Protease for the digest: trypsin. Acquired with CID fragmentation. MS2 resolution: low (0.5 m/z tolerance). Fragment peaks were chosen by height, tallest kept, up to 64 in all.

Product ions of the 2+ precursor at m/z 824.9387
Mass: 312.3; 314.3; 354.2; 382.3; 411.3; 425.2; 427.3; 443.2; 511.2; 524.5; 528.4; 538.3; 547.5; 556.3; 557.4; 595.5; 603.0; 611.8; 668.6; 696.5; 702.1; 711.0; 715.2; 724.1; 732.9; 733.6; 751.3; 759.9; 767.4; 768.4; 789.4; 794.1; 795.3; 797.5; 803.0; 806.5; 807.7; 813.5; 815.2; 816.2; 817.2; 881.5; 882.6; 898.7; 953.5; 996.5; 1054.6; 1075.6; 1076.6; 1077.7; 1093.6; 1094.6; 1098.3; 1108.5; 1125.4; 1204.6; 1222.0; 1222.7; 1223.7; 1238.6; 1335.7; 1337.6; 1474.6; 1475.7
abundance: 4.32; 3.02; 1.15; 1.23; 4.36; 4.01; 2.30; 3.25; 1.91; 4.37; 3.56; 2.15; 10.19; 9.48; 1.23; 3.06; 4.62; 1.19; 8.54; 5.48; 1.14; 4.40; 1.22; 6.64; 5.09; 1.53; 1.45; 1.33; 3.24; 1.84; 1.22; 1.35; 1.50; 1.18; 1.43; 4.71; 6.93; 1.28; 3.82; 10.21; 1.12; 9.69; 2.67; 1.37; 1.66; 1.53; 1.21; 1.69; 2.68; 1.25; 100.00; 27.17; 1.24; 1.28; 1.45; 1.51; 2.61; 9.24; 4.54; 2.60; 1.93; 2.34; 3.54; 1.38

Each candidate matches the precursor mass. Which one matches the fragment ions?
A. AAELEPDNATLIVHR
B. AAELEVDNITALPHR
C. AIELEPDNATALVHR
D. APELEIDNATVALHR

It is C, AIELEPDNATALVHR. Matched ions (b and y): 9 for A, 5 for B, 25 for C and 16 for D.

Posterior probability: 0.99
What each peak is: y(2) (312.3) | b(3) (314.3) | y(3) (411.3) | b(4) (427.3) | y(4) (524.5) | a(5) (528.4) | b(5)-H2O (538.3) | y(10)++ (547.5) | b(5) (556.3) | b(5) isotope (557.4) | y(5) (595.5) | y(11)-H2O++ (603.0) | y(12)++ (668.6) | y(6) (696.5) | y(13)-H2O++ (724.1) | y(13)++ (732.9) | y(7) (767.4) | precursor-H2O++ (816.2) | y(8) (881.5) | b(9) (953.5) | b(10) (1054.6) | y(10)-NH3 (1076.6) | y(10)-NH3 isotope (1077.7) | y(10) (1093.6) | y(10) isotope (1094.6) | y(11) (1222.7) | y(11) isotope (1223.7) | b(12) (1238.6)